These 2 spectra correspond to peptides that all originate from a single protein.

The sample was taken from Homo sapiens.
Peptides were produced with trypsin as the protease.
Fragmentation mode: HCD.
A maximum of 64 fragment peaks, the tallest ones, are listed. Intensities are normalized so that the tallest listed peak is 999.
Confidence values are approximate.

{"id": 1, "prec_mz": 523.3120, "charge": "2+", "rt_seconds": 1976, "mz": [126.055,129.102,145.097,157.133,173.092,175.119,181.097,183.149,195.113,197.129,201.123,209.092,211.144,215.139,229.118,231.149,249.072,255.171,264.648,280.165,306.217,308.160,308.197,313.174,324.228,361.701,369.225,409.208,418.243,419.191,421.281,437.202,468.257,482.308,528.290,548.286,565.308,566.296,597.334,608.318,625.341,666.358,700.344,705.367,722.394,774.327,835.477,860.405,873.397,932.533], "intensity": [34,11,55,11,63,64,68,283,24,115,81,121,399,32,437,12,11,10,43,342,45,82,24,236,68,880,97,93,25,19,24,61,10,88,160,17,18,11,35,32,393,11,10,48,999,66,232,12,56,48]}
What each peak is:
ion	m/z
y1 +R	175.119
y4 +PQQ	528.290
y4^2	264.648
y5 +P	625.341
y5^2	313.174
y6 +P	722.394
y6^2	361.701
y7 +L	835.477
y7^2	418.243
y8 +P	932.533
b2 +LP	211.144
b3 +L	324.228
b4 +P	421.281
y5-NH3	608.318
y6-NH3	705.367
b3-H2O	306.217
a2	183.149
PP internal	195.113
PLP internal	308.197
PPPQQ internal	548.286
Peptide call: LPLPPPQQR
Conf.: 0.99
Alternative assignments: -

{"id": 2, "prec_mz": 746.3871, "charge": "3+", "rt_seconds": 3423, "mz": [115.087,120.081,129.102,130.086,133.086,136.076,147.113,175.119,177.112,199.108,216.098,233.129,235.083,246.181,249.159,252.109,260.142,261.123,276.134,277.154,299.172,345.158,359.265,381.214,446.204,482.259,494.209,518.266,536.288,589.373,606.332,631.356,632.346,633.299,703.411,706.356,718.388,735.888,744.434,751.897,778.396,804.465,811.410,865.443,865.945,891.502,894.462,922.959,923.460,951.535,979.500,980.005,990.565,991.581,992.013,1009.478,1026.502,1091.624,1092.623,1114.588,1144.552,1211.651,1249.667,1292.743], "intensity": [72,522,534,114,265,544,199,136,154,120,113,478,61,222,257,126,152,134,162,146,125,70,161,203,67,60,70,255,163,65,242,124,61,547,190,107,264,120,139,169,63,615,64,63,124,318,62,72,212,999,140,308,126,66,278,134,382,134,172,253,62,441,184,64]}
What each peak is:
ion	m/z
y1 +K	147.113
y2 +V	246.181
y3 +I	359.265
y5 +MV	589.373
y6 +N	703.411
y7 +T	804.465
y8 +F	951.535
y9 +Y	1114.588
y10 +P	1211.651
y10^2	606.332
b2 +MK	260.142
b4 +LY	536.288
b6 +FQ	811.410
b8 +TN	1026.502
y1-H2O	129.102
y1-NH3	130.086
b7-H2O	894.462
b8-NH3	1009.478
TN internal	216.098
PY-CO internal	233.129
LY-CO internal	249.159
PY internal	261.123
FQ internal	276.134
LY internal	277.154
NMV internal	345.158
TNMV internal	446.204
FTNM internal	494.209
Imm-F	120.081
Imm-Y	136.076
Peptide call: MKLYFQTNPYFTNMVIVK
Conf.: 0.99
Alternative assignments: -

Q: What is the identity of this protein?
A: Testis-specific Y-encoded-like protein 2 (TSPYL2, Q9H2G4).

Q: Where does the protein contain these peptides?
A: LPLPPPQQR (37-45), MKLYFQTNPYFTNMVIVK (308-325).

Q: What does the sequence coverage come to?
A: 27 of its 693 residues (4%).